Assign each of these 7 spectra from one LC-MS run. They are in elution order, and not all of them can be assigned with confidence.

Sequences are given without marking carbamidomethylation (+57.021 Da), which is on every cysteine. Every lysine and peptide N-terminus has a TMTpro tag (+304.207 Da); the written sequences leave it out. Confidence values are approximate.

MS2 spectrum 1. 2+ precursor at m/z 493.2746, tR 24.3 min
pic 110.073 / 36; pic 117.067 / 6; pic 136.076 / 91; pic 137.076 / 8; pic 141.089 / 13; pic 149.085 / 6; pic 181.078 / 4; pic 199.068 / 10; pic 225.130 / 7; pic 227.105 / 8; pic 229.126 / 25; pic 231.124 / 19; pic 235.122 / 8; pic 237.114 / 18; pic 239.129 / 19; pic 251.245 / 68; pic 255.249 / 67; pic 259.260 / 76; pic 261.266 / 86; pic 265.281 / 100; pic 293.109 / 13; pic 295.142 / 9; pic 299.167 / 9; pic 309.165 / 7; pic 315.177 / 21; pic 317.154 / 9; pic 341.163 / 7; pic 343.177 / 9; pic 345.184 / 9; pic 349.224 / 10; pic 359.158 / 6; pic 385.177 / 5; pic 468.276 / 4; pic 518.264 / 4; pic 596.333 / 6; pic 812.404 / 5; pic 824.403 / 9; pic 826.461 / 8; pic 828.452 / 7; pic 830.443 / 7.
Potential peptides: none found

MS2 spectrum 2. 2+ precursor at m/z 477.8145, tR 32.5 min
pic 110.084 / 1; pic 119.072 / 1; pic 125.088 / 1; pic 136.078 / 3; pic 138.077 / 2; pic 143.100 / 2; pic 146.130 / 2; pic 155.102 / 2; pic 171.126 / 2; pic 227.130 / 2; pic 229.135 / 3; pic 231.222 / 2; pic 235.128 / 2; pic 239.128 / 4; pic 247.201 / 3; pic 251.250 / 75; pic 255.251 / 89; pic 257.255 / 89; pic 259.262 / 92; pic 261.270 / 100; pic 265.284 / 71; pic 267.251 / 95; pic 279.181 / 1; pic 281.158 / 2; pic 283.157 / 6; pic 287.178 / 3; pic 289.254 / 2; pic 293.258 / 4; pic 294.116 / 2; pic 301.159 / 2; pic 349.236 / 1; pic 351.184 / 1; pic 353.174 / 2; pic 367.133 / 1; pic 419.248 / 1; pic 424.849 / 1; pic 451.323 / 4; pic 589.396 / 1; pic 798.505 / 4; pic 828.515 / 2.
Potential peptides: unidentified

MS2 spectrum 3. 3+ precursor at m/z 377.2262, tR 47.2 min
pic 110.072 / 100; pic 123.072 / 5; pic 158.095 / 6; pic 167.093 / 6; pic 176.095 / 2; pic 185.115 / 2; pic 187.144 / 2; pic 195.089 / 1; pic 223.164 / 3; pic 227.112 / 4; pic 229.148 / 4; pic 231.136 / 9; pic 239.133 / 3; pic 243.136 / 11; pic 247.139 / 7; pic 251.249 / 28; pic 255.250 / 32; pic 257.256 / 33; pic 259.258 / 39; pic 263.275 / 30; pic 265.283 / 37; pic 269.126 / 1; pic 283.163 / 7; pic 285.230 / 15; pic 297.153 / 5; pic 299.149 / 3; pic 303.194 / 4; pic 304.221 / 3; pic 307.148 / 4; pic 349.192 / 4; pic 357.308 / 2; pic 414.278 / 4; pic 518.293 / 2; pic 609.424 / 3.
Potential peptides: not identified

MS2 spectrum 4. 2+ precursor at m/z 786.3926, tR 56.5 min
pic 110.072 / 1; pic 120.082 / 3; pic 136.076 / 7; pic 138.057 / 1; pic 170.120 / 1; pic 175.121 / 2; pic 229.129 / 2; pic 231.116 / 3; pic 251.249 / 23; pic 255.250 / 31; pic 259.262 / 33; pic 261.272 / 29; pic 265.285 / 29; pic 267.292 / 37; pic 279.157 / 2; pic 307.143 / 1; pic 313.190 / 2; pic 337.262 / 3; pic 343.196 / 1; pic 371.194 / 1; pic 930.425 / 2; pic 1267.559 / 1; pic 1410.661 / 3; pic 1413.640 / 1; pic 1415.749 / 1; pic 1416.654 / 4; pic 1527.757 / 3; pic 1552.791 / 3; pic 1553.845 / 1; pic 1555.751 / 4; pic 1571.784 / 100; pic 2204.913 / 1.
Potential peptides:
1) SYNCTPVSSPR 0.55
Labelled peaks:
prec: 1571.784
immonium Y: 136.076
b5: 930.425
y1: 175.121

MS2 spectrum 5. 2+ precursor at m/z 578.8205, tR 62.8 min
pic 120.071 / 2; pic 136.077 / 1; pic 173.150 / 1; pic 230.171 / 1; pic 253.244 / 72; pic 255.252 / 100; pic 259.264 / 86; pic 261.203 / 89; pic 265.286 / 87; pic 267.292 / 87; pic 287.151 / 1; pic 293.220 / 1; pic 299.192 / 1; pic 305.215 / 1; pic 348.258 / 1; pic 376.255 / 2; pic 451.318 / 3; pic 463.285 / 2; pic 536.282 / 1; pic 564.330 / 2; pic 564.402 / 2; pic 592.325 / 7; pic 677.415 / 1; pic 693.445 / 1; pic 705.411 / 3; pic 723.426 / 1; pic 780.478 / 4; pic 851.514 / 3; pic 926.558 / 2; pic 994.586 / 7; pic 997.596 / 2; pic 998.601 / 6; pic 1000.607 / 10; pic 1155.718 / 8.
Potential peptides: unknown

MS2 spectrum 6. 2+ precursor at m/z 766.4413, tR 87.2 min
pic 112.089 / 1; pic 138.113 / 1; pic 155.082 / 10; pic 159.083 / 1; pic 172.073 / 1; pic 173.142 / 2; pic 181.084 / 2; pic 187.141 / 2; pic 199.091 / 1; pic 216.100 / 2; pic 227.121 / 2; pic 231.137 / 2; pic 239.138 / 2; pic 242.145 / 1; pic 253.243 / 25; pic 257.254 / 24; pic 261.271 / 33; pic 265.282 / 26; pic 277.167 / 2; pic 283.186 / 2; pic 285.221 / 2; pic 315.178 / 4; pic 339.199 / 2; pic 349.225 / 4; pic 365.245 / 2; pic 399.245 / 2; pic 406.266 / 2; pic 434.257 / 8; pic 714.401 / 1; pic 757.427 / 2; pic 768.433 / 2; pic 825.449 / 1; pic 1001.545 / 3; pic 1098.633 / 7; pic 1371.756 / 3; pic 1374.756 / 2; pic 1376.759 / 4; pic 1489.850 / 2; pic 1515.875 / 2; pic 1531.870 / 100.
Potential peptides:
1) EPGINTTLQVR 0.25
Labelled peaks:
prec: 1531.870
b1: 434.257
y10: 1098.633
prec-H2O^2+: 757.427
a1: 406.266

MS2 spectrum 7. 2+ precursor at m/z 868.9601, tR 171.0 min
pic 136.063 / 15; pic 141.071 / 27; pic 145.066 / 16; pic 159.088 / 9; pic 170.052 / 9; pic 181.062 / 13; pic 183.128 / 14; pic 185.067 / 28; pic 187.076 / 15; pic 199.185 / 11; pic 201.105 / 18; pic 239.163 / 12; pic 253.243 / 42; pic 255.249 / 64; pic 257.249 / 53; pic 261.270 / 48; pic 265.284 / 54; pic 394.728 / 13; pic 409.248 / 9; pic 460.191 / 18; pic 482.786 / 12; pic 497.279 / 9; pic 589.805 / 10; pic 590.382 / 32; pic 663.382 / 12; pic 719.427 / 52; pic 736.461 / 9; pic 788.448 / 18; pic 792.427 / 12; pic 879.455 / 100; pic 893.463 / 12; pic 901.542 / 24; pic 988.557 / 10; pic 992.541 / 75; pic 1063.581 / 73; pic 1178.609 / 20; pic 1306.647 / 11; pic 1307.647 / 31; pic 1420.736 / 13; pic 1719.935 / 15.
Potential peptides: no reliable match

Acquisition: Sample: Cricetulus griseus. Sample details: run type: fraction series; strain: CHO-K1 GS; material: cells; extract: tryptic peptides, high pH reversed-phase fraction; fraction: fraction 2. Protein cleavage by trypsin. The instrument in this experiment was timsTOF Pro.